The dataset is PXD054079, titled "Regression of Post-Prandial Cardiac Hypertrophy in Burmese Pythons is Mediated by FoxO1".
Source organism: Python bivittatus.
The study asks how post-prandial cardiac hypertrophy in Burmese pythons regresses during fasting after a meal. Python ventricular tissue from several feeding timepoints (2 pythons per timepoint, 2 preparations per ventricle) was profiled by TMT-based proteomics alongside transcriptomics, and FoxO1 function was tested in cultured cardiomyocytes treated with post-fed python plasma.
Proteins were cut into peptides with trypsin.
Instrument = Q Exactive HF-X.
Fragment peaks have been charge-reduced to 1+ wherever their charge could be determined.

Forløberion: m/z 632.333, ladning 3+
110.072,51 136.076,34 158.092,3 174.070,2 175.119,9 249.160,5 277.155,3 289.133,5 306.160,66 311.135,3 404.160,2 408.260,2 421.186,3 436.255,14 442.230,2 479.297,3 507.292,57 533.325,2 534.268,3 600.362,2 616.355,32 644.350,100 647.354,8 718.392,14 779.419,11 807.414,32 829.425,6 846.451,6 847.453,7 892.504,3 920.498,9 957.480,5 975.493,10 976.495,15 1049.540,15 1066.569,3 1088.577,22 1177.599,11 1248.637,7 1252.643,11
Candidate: [TMTpro]-MAHYLEQALLDMR
Confidence: confident
Modifications: a TMTpro tag on the N-terminus
Elemental formula: C77[13C]7H136N20[15N]2O23S2
Bonds covered: 12 of 12
Source protein: Carnitine O-acetyltransferase (CRAT, A0A9F2RDZ1)
Position in protein: 596-608
Assigned peaks: y1 = 175.119 | y2 = 306.160 | y3 = 421.186 | y4 = 534.268 | y5 = 647.354 | y6 = 718.392 | y7 = 846.451 | y8 = 975.493 | y9 = 1088.577 | b1 = 436.255 | b2 = 507.292 | b3 = 644.350 | b4 = 807.414 | b5 = 920.498 | b6 = 1049.540 | b7 = 1177.599 | b8 = 1248.637 | y1-NH3 = 158.092 | y2-NH3 = 289.133 | y3-NH3 = 404.160 | y7-NH3 = 829.425 | y8-H2O = 957.480 | a1 = 408.260 | a2 = 479.297 | a3 = 616.355 | a4 = 779.419 | a5 = 892.504 | int YL-CO = 249.160 | int YL = 277.155 | int LEQA = 442.230 | Imm-H = 110.072 | Imm-Y = 136.076